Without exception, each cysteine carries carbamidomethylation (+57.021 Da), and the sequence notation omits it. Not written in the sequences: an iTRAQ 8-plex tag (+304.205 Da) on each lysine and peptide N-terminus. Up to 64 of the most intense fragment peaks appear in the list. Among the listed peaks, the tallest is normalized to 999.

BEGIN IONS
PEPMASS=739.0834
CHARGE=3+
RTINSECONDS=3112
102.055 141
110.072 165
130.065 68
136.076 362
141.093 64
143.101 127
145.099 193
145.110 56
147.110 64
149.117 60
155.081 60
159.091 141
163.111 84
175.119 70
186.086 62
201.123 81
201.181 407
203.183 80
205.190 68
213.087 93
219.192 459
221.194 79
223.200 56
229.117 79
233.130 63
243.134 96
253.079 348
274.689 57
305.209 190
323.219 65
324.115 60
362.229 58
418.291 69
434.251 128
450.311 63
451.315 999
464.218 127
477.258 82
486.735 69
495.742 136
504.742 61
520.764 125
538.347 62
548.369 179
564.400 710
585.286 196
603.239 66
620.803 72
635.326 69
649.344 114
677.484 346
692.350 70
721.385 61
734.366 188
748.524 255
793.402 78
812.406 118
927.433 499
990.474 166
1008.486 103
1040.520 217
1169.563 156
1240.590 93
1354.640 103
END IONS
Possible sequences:
- ENTYDLEANLALLK (prob. 0.99)
Mods: only the fixed ones
Molecular formula: C85[13C]14H163N23[15N]2O31
Intensity explained: 48%
Bond coverage: 12 of 13
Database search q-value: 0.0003
Neutral mass: 2214.228 Da
Order not fixed by the main ion series: N2-T3
What each peak is: 451.32: y1, 564.40: y2, 927.43: b5, 136.08: imm. Y, 677.48: y3, 748.52: y4, 1040.52: b6, 305.21: cleaved tag, 1169.56: b7, 102.06: imm. E, 434.25: b1, 812.41: b4, 649.34: b3, 1354.64: b9, 243.13: LE internal, 1240.59: b8, 201.12: DL-CO internal, 229.12: DL internal, 186.09: AN internal

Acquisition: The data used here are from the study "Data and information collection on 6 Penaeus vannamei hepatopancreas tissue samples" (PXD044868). The biological source of the sample is Penaeus vannamei. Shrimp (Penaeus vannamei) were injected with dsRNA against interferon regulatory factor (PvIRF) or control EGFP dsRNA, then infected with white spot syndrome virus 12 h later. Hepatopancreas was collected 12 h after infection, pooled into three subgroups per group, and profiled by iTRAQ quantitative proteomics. Digestion was done with trypsin. Run on Q Exactive HF.